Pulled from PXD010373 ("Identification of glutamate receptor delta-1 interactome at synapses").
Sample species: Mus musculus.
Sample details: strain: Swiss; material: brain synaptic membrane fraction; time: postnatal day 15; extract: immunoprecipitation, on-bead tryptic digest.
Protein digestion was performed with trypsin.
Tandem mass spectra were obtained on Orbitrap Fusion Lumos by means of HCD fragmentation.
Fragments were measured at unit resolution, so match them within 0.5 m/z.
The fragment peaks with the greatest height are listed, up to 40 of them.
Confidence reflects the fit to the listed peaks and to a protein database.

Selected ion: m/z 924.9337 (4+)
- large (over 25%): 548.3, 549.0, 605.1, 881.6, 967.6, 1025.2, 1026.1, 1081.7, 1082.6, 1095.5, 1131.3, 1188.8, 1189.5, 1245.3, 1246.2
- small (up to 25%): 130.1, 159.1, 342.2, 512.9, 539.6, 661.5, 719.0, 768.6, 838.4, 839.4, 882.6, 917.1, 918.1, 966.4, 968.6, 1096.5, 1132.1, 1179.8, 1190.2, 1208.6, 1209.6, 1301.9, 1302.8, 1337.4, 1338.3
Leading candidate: HTEIDNQWAILDVLDTAGQEEFSAMREQYMR
Est. probability: 90%
Monoisotopic mass: 3695.6984 Da
Precursor mass error: +2.0 ppm
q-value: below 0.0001
From protein: Ras-related protein M-Ras (Mras, O08989)
Position in protein: 53-83
Species: Mus musculus
Precursor neutral mass: 3695.706 Da
What each peak is: 159.1 -> W immonium, 512.9 -> b8++, 539.6 -> b9-H2O++, 548.3 -> b9++, 605.1 -> b10++, 661.5 -> b11++, 719.0 -> b12++, 768.6 -> b13++, 838.4 -> b7, 839.4 -> b7 isotope, 881.6 -> y14++, 917.1 -> y15++, 967.6 -> y16++, 1025.2 -> y17++, 1081.7 -> y18++, 1095.5 -> b9, 1096.5 -> b9 isotope, 1131.3 -> y19++, 1179.8 -> y20-H2O++, 1188.8 -> y20++, 1190.2 -> b21++, 1208.6 -> b10, 1209.6 -> b10 isotope, 1245.3 -> y21++, 1301.9 -> y22++, 1337.4 -> y23++